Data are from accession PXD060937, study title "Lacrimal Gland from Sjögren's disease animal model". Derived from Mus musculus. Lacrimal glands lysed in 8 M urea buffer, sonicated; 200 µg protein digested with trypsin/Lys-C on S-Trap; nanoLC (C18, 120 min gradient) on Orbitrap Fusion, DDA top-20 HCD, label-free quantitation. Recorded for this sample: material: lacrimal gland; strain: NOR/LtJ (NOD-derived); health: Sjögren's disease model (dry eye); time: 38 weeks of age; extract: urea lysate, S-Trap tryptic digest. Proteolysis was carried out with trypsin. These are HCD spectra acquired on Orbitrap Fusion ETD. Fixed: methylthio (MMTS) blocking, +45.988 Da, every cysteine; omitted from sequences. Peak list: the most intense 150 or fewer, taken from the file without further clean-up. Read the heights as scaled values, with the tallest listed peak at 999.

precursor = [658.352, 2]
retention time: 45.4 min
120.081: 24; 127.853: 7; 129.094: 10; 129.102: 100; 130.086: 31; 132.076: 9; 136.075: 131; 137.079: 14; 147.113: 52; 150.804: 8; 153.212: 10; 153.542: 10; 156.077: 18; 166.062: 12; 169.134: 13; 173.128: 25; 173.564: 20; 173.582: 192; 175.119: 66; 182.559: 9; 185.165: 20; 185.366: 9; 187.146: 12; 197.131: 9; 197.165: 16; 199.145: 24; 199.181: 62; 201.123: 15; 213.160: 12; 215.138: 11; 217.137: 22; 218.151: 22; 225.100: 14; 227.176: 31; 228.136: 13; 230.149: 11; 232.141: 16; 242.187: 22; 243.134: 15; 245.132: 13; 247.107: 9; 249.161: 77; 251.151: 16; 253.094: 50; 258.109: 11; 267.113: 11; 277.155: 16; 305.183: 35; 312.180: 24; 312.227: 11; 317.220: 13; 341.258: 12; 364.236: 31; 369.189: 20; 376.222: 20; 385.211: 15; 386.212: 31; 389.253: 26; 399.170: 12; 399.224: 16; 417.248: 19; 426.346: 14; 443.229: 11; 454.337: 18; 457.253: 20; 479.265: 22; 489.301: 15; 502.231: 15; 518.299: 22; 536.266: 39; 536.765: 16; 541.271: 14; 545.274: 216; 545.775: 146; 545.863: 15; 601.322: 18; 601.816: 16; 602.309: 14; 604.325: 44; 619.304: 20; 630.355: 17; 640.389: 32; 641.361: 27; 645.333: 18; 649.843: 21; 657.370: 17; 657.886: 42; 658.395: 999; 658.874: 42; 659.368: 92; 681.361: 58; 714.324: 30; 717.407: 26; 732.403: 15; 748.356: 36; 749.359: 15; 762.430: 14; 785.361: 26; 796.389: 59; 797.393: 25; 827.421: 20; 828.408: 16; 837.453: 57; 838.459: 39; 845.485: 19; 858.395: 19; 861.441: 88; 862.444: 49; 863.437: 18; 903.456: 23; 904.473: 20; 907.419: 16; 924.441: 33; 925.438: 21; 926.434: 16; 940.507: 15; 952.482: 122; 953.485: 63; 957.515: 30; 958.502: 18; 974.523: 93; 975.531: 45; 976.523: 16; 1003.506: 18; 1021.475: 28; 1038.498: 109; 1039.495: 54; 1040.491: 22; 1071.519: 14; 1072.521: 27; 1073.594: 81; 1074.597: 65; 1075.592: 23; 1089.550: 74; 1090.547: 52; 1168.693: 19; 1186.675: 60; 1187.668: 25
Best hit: IIHDSFNLASAK
Probability: 99%
Elemental formula: C59H94N16O18; Calculated monoisotopic mass: 1314.6932 Da; Matched intensity: 26%; Backbone bonds with an ion: 9 of 11; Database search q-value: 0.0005; From protein: Aminopeptidase N (Anpep, P97449); Protein positions: 660-671
Marked peaks: 147.113 [y1]; 218.151 [y2]; 305.183 [y3]; 376.222 [y4]; 489.301 [y5]; 837.453 [y8]; 952.482 [y9]; 1089.550 [y10]; 545.274 [y10++]; 601.816 [y11++]; 227.176 [b2]; 364.236 [b3]; 479.265 [b4]; 827.421 [b7]; 940.507 [b8]; 129.102 [y1-H2O]; 130.086 [y1-NH3]; 201.123 [y2-NH3]; 732.403 [y7-H2O]; 1071.519 [y10-H2O]; 1072.521 [y10-NH3]; 536.266 [y10-H2O++]; 541.271 [b10-NH3++]; 199.181 [a2]; 649.843 [parent-NH3++]; 120.081 [F immonium]; 536.765 [y10-H2O++ iso1]; 545.775 [y10++ iso1]; 838.459 [y8 iso1]; 953.485 [y9 iso1]; 1090.547 [y10 iso1]